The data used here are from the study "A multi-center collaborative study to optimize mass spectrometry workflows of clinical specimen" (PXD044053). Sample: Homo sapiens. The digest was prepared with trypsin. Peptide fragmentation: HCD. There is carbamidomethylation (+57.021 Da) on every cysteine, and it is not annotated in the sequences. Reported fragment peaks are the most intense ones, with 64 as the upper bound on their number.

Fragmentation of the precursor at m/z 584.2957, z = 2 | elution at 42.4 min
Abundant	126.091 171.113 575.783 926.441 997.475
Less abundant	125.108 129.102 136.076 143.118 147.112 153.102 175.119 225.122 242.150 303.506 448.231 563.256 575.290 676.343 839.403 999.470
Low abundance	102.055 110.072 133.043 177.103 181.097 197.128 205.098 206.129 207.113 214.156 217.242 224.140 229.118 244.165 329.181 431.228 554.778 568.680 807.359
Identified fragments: 175.119 y1, 448.231 y3, 563.256 y4, 676.343 y5, 839.403 y6, 926.441 y7, 997.475 y8, 171.113 b1, 242.150 b2, 329.181 b3, 224.140 b2-18, 225.122 b2-17, 143.118 a1, 214.156 a2, 575.290 p-18^2, 575.783 p-17^2, 229.118 internal-LD, 133.043 imm(C(cam)), 136.076 imm(Y)
Match: (ac)-KASYLDCIR (high, 90%)
PTMs: acetylation on the N-terminus; Molecular formula: C50H82N14O16S; Calculated monoisotopic mass: 1166.5754 Da; Matched intensity: 65%; Protein's organism: Homo sapiens; Measured neutral mass: 1166.577 Da